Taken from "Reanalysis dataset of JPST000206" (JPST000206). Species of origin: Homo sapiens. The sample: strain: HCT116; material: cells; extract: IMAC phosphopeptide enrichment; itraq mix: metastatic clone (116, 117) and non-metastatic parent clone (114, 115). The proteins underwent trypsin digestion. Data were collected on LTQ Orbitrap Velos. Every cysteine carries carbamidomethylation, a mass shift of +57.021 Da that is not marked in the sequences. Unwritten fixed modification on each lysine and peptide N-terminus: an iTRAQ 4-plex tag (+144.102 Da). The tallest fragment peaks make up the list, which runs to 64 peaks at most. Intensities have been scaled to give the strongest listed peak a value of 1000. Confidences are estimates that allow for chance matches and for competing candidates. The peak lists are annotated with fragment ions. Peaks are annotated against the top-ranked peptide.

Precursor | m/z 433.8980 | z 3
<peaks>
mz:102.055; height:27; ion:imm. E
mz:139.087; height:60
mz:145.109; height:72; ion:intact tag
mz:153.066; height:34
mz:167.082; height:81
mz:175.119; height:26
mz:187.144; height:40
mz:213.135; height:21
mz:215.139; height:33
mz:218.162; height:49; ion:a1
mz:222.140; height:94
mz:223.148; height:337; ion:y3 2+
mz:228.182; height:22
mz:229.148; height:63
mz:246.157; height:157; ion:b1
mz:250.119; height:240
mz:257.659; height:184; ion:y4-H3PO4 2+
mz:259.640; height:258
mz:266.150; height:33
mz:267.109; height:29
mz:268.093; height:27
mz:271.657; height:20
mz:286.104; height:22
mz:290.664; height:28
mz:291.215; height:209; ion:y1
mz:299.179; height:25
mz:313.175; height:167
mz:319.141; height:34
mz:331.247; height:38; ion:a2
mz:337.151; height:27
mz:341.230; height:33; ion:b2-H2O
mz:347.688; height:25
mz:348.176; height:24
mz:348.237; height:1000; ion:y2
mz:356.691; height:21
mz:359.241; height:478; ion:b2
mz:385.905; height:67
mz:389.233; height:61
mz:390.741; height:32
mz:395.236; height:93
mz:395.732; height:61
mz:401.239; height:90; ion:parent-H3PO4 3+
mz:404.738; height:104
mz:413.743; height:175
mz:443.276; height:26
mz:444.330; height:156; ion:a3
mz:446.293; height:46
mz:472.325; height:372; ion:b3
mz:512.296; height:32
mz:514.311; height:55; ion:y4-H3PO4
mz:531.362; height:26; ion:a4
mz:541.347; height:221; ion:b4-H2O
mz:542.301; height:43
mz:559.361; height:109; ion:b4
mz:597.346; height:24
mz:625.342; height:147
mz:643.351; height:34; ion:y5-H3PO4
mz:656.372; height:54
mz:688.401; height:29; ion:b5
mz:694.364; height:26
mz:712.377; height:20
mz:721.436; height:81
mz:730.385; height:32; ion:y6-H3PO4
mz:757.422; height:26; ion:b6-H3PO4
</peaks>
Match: TLLSES[Phospho]PGK
Est. probability: 99%
Molecular formula: C48[13C]6H95N12[15N]2O20P | Calculated mass: 1298.6727 Da | Mass error: -0.4 ppm | Explained intensity: 59% | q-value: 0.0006 | Protein match: Endoribonuclease Dicer (DICER1, Q9UPY3) | Residues: 1155-1163 | Organism: Homo sapiens | Order not shown by the fragments: none